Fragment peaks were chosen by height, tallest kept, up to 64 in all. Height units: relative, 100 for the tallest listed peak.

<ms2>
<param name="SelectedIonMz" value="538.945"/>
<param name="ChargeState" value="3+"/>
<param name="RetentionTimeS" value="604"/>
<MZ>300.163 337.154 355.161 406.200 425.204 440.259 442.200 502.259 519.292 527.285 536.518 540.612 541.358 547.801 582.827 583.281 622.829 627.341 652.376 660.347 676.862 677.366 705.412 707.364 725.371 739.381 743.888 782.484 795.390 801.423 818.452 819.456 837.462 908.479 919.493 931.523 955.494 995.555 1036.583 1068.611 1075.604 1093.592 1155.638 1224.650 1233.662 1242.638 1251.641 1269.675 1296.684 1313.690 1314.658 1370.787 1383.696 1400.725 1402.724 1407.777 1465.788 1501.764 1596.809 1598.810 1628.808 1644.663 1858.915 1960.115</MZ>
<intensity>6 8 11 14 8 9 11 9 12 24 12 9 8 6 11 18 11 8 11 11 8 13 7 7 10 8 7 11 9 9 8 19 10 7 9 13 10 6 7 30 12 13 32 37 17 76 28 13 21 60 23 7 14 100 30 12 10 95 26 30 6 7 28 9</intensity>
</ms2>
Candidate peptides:
1. [Acetyl]-ATSASSHLNKGIKQM (confidence 99%)
Calculated monoisotopic mass: 1613.8195 Da; Share of listed intensity explained: 50%; Bond coverage: 10 of 14; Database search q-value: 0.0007; Neutral mass: 1613.813 Da; Residues the ladder does not order: N9-G11, I12-Q14
Ions assigned:
  1400.725 y13
  1501.764 y14
  1242.638 y11
  1313.690 y12
  1224.650 y11-H2O
  1155.638 y10
  1068.611 y9
  1296.684 y12-NH3
  1383.696 y13-NH3
  931.523 y8
  519.292 y4
  442.200 b5-H2O
  355.161 b4-H2O
  660.347 b13-H2O²⁺
  1465.788 b14
  801.423 y7-NH3
  502.259 y4-NH3
  818.452 y7
  300.163 int(NKG)

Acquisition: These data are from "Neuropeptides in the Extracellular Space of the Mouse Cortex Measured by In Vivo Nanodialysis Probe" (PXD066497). Sample from Mus musculus. Neuropeptides in the extracellular space of mouse primary somatosensory cortex were sampled in vivo with a membrane-free silicon nanodialysis probe and analysed by LC-MS (DDA-PASEF discovery, PRM-PASEF targeted). Somatosensory cortex tissue extracts were analysed by DDA to build a spectral library and to compare peptides with local mRNA expression. Proteolytic digestion was not part of the sample preparation. The instrument in this experiment was timsTOF Pro.